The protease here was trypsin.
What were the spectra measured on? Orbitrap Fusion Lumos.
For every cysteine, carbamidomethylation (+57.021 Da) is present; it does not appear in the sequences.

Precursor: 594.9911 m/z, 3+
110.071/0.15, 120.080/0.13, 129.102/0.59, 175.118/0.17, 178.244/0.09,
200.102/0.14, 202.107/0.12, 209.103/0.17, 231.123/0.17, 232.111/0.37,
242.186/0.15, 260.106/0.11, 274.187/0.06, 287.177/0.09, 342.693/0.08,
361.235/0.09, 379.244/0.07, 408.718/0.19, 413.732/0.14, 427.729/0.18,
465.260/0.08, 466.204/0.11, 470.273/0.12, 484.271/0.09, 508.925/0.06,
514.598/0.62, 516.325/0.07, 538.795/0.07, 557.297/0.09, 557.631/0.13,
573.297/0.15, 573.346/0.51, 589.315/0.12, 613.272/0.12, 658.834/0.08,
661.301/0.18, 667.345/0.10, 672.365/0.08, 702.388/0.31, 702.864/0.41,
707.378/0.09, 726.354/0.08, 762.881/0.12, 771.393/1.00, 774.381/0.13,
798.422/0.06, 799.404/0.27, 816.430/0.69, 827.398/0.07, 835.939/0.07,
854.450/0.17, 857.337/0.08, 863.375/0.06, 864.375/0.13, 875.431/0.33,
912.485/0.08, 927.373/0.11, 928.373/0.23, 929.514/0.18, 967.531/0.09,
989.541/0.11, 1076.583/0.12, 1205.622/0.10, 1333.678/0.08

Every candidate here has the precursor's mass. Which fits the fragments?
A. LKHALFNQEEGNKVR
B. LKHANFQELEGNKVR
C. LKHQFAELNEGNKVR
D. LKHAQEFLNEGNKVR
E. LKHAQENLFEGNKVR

Option D: LKHAQEFLNEGNKVR. Matching b and y ions: 12 for A, 12 for B, 18 for C, 24 for D and 16 for E.

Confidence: 0.99
Fragment ions: 175.118 [y1 +R]; 274.187 [y2 +V]; 516.325 [y4 +NK]; 573.346 [y5 +G]; 287.177 [y5++]; 702.388 [y6 +E]; 816.430 [y7 +N]; 408.718 [y7++]; 929.514 [y8 +L]; 465.260 [y8++]; 1076.583 [y9 +F]; 538.795 [y9++]; 1205.622 [y10 +E]; 1333.678 [y11 +Q]; 667.345 [y11++]; 702.864 [y12++ +A]; 771.393 [y13++ +H]; 514.598 [y13+++]; 557.297 [y14+++ +K]; 242.186 [b2 +LK]; 379.244 [b3 +H]; 707.378 [b6 +AQE]; 854.450 [b7 +F]; 427.729 [b7++]; 967.531 [b8 +L]; 484.271 [b8++]; 342.693 [y6-H2O++]; 798.422 [y7-H2O]; 799.404 [y7-NH3]; 912.485 [y8-NH3]; 658.834 [y11-NH3++]; 762.881 [y13-NH3++]; 361.235 [b3-H2O]; 589.315 [precursor-NH3+++]; 209.103 [internal HA]; 466.204 [internal HAQE]; 110.071 [immonium H]; 120.080 [immonium F]; 557.631 [y14+++ isotope]
Probably mixed in: AGAITINSNNGR, 2+, precursor 594.31. Ions: 200.102 [b3]; 661.301 [y6]; 774.381 [y7]; 875.431 [y8]